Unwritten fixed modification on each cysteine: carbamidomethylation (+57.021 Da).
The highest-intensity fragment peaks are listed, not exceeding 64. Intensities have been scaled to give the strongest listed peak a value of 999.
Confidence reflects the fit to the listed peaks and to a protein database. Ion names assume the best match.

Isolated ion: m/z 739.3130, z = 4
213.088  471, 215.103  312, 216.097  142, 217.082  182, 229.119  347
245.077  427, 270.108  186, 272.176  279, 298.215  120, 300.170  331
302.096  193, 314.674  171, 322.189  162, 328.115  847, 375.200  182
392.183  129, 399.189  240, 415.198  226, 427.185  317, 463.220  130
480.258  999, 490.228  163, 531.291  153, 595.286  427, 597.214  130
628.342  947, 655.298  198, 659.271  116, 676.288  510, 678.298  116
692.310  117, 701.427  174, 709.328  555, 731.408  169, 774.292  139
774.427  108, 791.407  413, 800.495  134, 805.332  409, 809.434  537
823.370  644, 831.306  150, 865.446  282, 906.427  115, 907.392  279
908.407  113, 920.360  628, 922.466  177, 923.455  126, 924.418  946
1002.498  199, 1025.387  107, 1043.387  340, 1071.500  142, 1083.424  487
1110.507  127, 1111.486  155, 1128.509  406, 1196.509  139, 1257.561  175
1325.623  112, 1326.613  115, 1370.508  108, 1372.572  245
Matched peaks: 322.19 y2 | 480.26 y4 | 595.29 y5 | 709.33 y6 | 823.37 y7 | 924.42 y8 | 1071.50 y9 | 1128.51 y10 | 1257.56 y11 | 1372.57 y12 | 300.17 b2 | 415.20 b3 | 659.27 b5 | 774.29 b6 | 831.31 b7 | 1043.39 b9 | 1370.51 b12 | 692.31 y6-NH3 | 907.39 y8-NH3 | 1110.51 y10-H2O | 1111.49 y10-NH3 | 1025.39 b9-H2O | 272.18 a2 | 270.11 int. DGP | 302.10 int. DEG | 328.12 int. DPD | 427.19 int. PDDV | 655.30 int. PDDVLD
Assignment: LWDEDDGPDPDDVLDEGFTNNDGTFR
Probability correct: 0.99
Modified residues: none
Error: +2.3 ppm
Neutral mass: 2953.223 Da

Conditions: The enzyme used for digestion was trypsin. Fragmentation = HCD.